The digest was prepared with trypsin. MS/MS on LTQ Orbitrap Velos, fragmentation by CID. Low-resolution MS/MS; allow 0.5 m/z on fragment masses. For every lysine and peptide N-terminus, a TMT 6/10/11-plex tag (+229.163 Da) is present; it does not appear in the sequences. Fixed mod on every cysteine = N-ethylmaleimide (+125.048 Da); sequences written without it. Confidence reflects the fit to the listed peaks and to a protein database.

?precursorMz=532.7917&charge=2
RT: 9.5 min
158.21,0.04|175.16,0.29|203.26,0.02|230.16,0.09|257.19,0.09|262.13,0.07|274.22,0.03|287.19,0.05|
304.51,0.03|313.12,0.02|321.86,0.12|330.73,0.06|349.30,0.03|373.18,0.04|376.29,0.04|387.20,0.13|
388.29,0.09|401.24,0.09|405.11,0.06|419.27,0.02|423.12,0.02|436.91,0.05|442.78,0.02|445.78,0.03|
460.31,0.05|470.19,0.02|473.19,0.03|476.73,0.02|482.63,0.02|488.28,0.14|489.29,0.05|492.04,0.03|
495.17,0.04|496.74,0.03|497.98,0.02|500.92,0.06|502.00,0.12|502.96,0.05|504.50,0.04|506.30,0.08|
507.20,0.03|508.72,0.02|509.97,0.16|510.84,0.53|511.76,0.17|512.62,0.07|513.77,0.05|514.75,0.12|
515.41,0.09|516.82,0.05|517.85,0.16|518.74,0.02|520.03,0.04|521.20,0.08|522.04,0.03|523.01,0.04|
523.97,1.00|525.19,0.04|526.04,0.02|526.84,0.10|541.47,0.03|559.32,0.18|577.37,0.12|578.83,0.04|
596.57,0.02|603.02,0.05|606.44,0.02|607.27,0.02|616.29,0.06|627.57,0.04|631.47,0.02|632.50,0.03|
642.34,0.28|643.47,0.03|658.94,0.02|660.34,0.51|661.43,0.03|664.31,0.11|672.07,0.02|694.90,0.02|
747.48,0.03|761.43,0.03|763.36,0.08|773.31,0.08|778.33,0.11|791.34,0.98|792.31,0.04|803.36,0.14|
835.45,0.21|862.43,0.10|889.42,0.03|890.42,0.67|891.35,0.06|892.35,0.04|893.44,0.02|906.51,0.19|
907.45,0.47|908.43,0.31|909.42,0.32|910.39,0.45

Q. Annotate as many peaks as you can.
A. 175.16: y1 +R, 274.22: y2 +V, 506.30: y4 +TM, 577.37: y5 +A, 664.31: y6 +S, 778.33: y7 +N, 287.19: b1 +G, 401.24: b2 +N, 488.28: b3 +S, 559.32: b4 +A, 660.34: b5 +T, 791.34: b6 +M, 890.42: b7 +V, 257.19: y2-NH3, 387.20: y3-H2O, 470.19: b3-H2O, 642.34: b5-H2O, 773.31: b6-H2O, 373.18: a2, 460.31: a3, 862.43: a7, 523.97: precursor-H2O++, 507.20: y4 13C, 643.47: b5-H2O 13C, 661.43: b5 13C, 792.31: b6 13C, 891.35: b7 13C

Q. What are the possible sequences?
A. GNSATMVR
How sure: very high, 99%

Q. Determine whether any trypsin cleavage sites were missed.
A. The peptide contains none.

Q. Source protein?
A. Mitochondrial coenzyme A transporter SLC25A42 (Slc25a42, Q8R0Y8), residues 92 to 99.

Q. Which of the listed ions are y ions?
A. y1, y2, y4, y5, y6 and y7.